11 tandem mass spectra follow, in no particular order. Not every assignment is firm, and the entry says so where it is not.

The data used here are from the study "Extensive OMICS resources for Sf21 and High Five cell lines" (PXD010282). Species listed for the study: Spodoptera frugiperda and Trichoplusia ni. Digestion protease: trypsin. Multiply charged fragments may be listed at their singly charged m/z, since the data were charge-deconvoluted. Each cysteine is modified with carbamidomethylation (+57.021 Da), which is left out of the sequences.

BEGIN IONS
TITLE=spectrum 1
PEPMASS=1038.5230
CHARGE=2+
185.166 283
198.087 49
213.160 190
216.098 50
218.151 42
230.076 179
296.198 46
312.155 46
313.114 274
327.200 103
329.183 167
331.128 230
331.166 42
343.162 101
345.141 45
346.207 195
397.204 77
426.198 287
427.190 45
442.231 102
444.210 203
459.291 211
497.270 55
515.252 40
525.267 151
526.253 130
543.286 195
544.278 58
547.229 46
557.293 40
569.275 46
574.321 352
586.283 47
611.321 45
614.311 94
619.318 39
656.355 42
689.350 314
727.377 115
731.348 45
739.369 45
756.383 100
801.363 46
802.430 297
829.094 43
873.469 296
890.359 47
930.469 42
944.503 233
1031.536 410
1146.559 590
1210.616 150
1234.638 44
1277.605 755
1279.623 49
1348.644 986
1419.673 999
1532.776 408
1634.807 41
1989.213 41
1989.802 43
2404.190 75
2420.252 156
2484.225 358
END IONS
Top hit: none found

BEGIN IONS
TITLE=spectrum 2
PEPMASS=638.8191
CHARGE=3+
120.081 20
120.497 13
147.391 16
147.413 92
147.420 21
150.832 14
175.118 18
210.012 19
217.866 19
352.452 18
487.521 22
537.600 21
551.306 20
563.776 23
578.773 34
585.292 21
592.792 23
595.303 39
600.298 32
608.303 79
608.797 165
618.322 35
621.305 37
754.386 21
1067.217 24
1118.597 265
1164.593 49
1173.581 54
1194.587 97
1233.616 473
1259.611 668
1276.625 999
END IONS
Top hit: not identified

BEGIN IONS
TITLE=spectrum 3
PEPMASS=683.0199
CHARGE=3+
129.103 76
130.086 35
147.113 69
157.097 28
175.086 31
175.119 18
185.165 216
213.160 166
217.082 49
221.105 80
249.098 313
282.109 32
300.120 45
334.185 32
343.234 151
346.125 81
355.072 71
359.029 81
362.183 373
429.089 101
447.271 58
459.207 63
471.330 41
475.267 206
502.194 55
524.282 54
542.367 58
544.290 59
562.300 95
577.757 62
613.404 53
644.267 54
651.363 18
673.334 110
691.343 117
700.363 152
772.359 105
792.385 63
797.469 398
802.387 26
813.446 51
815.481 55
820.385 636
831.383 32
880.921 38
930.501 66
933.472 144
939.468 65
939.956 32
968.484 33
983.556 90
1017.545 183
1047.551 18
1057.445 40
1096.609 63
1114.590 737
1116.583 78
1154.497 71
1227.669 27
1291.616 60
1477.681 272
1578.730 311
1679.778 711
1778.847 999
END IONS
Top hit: none found

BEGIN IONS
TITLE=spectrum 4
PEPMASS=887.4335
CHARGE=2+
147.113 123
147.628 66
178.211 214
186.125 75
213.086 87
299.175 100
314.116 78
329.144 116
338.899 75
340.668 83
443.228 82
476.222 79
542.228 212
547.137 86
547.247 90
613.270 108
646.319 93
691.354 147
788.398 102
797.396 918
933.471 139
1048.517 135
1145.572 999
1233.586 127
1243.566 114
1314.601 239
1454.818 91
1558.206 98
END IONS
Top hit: none found

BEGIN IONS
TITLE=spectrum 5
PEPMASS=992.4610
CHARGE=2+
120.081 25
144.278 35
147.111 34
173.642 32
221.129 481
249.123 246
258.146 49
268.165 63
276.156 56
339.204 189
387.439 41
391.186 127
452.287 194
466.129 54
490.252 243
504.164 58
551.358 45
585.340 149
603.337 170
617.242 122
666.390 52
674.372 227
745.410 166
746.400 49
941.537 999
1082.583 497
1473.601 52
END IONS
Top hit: unknown

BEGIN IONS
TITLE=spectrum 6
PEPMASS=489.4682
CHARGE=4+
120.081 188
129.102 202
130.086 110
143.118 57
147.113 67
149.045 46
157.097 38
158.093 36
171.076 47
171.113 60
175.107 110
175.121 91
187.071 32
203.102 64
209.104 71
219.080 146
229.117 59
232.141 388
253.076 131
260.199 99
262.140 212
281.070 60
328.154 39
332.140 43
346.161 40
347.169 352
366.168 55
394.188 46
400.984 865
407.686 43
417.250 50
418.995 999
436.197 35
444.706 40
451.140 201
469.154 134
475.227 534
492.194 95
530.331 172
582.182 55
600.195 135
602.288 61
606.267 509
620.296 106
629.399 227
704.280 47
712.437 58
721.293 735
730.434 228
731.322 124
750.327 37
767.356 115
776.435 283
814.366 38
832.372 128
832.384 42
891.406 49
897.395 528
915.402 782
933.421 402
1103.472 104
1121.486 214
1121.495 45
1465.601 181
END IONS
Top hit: not identified

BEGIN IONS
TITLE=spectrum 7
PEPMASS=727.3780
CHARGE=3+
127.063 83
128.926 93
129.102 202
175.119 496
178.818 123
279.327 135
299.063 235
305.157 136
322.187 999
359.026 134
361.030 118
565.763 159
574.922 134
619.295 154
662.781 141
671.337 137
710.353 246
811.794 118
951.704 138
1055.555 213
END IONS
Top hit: unidentified

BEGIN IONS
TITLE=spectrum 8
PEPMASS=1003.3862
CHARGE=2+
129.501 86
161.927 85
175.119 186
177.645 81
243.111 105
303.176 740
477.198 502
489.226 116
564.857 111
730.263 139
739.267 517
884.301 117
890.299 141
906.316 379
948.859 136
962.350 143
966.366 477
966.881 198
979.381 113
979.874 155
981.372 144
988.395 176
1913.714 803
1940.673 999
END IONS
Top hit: no peptide assigned

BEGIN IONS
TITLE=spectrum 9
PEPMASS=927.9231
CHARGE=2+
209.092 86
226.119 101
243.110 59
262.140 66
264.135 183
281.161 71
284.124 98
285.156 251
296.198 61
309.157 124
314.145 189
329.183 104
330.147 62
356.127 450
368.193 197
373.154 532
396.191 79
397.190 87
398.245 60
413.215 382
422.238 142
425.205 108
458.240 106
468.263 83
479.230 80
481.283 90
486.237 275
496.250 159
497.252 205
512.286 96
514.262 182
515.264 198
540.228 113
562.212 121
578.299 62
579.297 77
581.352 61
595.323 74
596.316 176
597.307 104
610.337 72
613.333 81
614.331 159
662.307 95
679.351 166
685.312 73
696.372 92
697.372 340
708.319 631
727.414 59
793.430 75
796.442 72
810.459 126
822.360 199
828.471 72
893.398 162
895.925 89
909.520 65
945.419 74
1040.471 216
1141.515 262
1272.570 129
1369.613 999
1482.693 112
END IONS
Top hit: unassigned

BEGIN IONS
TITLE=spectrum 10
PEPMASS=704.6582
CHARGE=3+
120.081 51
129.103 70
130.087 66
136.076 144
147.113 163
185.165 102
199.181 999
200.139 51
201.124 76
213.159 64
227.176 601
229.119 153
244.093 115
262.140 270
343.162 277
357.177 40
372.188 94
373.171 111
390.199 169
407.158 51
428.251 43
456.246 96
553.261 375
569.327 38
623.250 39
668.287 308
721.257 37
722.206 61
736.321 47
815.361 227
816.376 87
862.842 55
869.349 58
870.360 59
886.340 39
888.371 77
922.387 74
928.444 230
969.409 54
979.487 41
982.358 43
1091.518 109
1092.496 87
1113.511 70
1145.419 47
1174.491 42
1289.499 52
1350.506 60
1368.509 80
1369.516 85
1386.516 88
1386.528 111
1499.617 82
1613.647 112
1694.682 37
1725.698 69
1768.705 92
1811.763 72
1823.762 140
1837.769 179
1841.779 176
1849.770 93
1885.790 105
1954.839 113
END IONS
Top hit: unknown

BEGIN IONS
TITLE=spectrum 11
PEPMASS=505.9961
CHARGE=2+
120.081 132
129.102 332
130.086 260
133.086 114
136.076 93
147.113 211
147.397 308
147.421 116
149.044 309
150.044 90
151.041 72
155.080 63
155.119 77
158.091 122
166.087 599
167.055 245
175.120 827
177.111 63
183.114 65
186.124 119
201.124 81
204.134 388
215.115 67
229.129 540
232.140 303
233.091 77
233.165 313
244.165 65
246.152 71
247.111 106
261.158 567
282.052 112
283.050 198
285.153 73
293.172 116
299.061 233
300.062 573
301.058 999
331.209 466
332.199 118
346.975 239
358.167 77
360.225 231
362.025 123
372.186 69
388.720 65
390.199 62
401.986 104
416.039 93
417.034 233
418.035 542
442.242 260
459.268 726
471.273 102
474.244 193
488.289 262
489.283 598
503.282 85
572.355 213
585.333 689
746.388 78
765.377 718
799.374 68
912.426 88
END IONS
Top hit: not identified